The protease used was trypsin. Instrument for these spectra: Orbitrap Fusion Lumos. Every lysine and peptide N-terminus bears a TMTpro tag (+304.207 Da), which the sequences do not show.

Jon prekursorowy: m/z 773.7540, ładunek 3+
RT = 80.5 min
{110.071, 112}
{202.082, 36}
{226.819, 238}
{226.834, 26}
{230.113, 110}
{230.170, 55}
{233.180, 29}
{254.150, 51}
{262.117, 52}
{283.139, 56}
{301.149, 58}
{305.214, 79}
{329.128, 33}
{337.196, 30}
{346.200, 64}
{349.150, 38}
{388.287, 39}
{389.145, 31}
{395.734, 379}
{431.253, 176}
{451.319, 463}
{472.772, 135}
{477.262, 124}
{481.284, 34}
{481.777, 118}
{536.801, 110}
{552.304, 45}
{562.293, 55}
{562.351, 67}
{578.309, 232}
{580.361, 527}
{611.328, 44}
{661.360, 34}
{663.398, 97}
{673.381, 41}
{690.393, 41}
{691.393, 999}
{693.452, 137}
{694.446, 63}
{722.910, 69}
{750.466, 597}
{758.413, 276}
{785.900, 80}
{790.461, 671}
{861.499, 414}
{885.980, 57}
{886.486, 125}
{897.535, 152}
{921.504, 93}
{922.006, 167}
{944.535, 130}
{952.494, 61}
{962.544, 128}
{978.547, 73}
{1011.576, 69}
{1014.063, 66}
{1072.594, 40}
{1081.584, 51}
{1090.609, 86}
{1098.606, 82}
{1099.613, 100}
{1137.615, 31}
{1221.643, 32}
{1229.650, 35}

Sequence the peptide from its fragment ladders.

Since the precursor at m/z 773.7540 has charge 3+, its neutral mass is 2318.240 Da.

y ions: C-terminus first, starting mass water plus a proton (19.018):
y1 451.319: +432.301 = K(+304.21)
y2 580.361: +129.042 = E
y3 693.452: +113.091 = L/I
y4 750.466: +57.014 = G
y5 897.535: +147.069 = F
y6 1011.576: +114.041 = N
y7 1098.606: +87.030 = S
y8 1229.650: +131.044 = M
Step from the final y ion to the whole peptide (MH+): 1089.60 = a gap that this step does not resolve

b series, N-terminal end first, starting from the mass of a proton (1.007):
b2 477.262: +476.255 = a gap that could be D + G, after taking off the terminal +304.21
b3 578.309: +101.047 = T
b4 691.393: +113.084 = L/I
b5 790.461: +99.068 = V
b6 861.499: +71.038 = A
b7 962.544: +101.045 = T
b8 1090.609: +128.065 = Q
b9 1221.643: +131.034 = M

Partial sequence: <476.255>TLVATQMSNFGLEK. I and L are not distinguished.

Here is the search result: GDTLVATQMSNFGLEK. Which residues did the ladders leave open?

476.255: (tmtpro)-GD, 476.256 by calculation
Total: 2318.244 Da calculated, 2318.240 Da from the precursor.

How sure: 99%
Fragment assignments:
691.393	b4
790.461	b5
750.466	y4
580.361	y2
451.319	y1
861.499	b6
578.309	b3
922.006	y14 2+
897.535	y5
693.452	y3
944.535	b7-H2O
962.544	b7
477.262	b2
230.113	int TQ
1099.613	y7 isotope
663.398	a4
1090.609	b8
1098.606	y7
305.214	whole tag
1011.576	y6
562.351	y2-H2O
301.149	int ATQ
283.139	int ATQ-H2O
262.117	int NF
1081.584	y7-NH3
673.381	b4-H2O
1072.594	b8-H2O
349.150	int SNF
202.082	int SN
1229.650	y8
1221.643	b9
Likely also present: IGEIRDDILNVNGGAIALGHPVGATGTR [z=4] - y6 562.293, y7 661.360, y8 758.413, y10 952.494